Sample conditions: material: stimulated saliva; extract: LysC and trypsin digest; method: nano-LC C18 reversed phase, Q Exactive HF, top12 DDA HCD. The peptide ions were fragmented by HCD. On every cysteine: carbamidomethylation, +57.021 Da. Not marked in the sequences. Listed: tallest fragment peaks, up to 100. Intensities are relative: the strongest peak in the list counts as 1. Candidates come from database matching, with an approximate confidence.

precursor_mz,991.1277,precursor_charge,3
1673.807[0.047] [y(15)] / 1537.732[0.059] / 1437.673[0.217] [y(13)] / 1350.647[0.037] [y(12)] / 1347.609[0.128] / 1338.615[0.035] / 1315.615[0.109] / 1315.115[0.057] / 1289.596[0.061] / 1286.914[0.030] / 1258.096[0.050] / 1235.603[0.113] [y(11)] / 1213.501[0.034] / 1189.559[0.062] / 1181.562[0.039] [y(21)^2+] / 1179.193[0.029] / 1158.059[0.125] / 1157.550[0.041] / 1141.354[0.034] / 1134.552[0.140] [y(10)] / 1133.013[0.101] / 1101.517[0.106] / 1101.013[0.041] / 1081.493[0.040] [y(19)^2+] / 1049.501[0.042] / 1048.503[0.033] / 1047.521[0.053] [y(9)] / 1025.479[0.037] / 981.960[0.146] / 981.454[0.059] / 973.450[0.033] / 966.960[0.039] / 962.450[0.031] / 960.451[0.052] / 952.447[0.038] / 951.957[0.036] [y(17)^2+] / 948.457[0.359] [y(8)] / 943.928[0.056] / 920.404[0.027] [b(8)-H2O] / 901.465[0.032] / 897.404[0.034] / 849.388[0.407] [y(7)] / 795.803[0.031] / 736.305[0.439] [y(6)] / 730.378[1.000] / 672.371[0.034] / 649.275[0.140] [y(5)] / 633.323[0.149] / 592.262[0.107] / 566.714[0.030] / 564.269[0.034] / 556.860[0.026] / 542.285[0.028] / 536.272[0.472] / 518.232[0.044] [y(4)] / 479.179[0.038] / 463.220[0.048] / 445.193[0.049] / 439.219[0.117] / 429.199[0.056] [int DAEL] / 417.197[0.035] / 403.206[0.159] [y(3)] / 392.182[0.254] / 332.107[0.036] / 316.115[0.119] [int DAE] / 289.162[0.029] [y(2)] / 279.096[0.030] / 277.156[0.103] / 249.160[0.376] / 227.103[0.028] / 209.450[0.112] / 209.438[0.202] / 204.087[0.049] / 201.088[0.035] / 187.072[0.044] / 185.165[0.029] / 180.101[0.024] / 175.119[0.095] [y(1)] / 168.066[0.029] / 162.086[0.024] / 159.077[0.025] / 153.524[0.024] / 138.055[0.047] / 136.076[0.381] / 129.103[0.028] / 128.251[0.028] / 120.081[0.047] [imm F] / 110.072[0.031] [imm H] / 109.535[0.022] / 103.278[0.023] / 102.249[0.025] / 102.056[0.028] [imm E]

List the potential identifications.
FFDAELSQMQTHVSDTSVVLSMDNNR
Chance of being right: 0.99

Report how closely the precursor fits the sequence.
Calculation gives m/z 991.1235, hence an error of +4.2 ppm.

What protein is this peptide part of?
Keratin, type II cytoskeletal 5 (KRT5, P13647), residues 306 to 331.

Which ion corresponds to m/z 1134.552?
The peak at m/z 1134.552 belongs to y(10), i.e. the last 10 residues (SVVLSMDNNR), charge 1+.